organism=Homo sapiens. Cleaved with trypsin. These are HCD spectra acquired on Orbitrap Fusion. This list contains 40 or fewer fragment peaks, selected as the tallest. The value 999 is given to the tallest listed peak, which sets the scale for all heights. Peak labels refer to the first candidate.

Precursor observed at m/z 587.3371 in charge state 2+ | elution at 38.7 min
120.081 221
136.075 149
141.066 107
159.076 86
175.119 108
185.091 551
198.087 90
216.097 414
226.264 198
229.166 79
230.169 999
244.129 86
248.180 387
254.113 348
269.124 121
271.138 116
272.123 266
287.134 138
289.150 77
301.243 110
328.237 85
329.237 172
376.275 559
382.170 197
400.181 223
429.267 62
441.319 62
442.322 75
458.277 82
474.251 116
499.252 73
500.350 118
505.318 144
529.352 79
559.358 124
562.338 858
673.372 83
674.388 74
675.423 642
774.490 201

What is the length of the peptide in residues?
Length: 9 residues.

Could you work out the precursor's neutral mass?
1172.660 Da, the result of (m/z minus 1.00728) times 2.

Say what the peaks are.
  376.28 y1 +K[TMT6plex]
  505.32 y2 +E
  562.34 y3 +G
  675.42 y4 +L
  774.49 y5 +V
  185.09 b2 +[Acetyl]-AA
  272.12 b3 +S
  400.18 b4 +Q
  499.25 b5 +V
  254.11 b3-H2O
  382.17 b4-H2O
  244.13 a3
  141.07 internal-AS-H2O
  159.08 internal-AS
  198.09 internal-SQ-H2O
  216.10 internal-SQ
  269.12 internal-ASQ-H2O
  287.13 internal-ASQ
  230.17 whole tag

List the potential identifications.
[Acetyl]-AASQVLGEK[TMT6plex]
Probability: 99%

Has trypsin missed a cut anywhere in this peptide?
Zero missed sites.

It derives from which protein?
UbiA prenyltransferase domain-containing protein 1 (UBIAD1, Q9Y5Z9), residues 2 to 10.